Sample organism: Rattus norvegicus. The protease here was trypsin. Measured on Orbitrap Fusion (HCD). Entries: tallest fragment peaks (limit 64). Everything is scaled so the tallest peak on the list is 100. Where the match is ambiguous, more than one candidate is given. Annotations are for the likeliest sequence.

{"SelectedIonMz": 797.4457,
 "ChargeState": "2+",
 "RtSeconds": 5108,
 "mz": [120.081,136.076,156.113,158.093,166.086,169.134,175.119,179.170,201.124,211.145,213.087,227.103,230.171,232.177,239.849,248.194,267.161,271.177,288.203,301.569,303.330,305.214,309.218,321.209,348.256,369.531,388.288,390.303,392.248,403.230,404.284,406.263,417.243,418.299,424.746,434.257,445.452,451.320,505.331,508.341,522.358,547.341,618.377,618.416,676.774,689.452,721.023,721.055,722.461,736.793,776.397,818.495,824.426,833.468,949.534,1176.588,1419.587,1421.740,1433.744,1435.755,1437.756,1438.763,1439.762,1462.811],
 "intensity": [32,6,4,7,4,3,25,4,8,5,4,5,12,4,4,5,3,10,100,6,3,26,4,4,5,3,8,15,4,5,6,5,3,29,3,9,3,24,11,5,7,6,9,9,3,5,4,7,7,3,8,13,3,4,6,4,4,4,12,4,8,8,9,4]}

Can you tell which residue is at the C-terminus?
That is arginine (R).

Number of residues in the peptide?
Its length is 11 residues.

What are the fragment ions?
m/z 158.093: y1-NH3
m/z 175.119: y1
m/z 201.124: internal SL
m/z 271.177: y2-NH3
m/z 288.203: y2
m/z 305.214: tag ion
m/z 390.303: a1
m/z 403.230: y3
m/z 418.299: b1
m/z 505.331: b2
m/z 618.416: b3
m/z 689.452: b4
m/z 776.397: y6
m/z 818.495: b5
m/z 949.534: b6
m/z 1176.588: y10

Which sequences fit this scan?
(tmtpro)-ISLAEMLEDLR
ID confidence: near certain, 99%

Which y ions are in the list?
y1, y2, y3, y6 and y10.

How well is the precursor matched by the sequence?
Calc. m/z 797.4457, error 0.0 ppm.